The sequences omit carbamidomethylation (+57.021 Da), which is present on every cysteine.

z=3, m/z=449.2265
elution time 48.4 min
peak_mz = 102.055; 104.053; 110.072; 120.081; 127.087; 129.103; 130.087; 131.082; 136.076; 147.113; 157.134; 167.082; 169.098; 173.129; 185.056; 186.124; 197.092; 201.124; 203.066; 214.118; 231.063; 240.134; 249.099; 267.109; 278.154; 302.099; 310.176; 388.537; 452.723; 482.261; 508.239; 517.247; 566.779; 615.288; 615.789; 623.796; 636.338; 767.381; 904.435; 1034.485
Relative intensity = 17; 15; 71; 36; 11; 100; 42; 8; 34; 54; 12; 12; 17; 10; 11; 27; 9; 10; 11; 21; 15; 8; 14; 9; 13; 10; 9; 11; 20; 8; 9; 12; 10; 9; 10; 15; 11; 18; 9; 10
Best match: VNVEHMTEKMK (firm, 99%)
Modifications: none; Precursor mass error: +3.5 ppm; Share of listed intensity explained: 68%; Protein: ATP-dependent 6-phosphofructokinase, liver type (PFKL, P17858); Measured neutral mass: 1344.658 Da; Residues the ladder does not order: T7-K9
Peaks accounted for:
129.103  y1-H2O
110.072  imm. H
147.113  y1
130.087  y1-NH3
186.124  a2
214.118  b2
452.723  y7++
767.381  y6
102.055  imm. E
104.053  imm. M
623.796  y10++
249.099  internal-EH-H2O
278.154  y2
517.247  y8++
636.338  y5
615.789  y10-NH3++ M+1
566.779  y9++
904.435  y7
267.109  internal-EH
615.288  y10-NH3++
197.092  b2-NH3
508.239  y8-H2O++

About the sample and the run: This one is from Homo sapiens. Recorded for this sample: method: Q Exactive, LC-MS/MS. Proteolysis: trypsin. Dissociation method: HCD.